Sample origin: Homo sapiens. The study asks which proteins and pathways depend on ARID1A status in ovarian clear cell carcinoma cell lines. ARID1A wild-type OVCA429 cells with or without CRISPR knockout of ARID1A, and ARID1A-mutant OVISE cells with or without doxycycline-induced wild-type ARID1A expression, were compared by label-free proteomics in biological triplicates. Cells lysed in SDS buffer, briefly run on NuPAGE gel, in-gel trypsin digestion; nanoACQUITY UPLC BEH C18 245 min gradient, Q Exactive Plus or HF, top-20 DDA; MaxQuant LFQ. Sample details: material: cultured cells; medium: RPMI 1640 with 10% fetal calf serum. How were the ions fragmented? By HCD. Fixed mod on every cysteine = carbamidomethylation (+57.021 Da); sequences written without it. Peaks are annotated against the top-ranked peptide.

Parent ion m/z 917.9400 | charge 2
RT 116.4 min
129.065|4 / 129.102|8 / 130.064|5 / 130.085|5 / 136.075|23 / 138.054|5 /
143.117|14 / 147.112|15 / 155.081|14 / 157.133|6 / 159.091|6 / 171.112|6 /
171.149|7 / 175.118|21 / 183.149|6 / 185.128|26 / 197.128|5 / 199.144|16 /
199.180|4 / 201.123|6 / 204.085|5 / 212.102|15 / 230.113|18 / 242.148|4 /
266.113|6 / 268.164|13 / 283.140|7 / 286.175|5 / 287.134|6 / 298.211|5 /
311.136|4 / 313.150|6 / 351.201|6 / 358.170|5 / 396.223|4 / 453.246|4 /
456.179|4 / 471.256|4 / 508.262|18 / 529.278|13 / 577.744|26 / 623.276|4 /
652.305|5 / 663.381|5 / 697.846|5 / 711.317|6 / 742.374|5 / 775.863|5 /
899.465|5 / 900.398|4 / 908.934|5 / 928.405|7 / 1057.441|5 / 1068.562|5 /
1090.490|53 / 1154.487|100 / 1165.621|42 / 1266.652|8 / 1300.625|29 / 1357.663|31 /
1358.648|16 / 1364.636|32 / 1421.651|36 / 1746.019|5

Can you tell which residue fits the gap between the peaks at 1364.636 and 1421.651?
A residue mass of 57.021, that of glycine (G), matches the observed gap of 57.015.

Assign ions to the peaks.
155.081 internal GP; 157.133 a(2); 159.091 imm(W); 175.118 y(1); 185.128 b(2); 212.102 internal TQ-H2O; 230.113 internal TQ; 268.164 b(3)-H2O; 283.140 internal QGP; 286.175 b(3); 287.134 internal TQG; 358.170 internal ATQG; 396.223 b(4)-H2O; 453.246 b(5)-H2O; 471.256 b(5); 508.262 y(3); 577.744 y(9)++; 663.381 b(7)-H2O; 711.317 y(12)++; 908.934 prec-H2O++; 928.405 y(7); 1057.441 y(8); 1090.490 y(9)-CH4SO; 1154.487 y(9); 1300.625 y(11)-CH4SO; 1364.636 y(11); 1421.651 y(12)

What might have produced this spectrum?
IATQGPLPETM(ox)GDFWR (confidence 99%)

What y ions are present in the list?
y1, y3, y7, y8, y9, y11 and y12.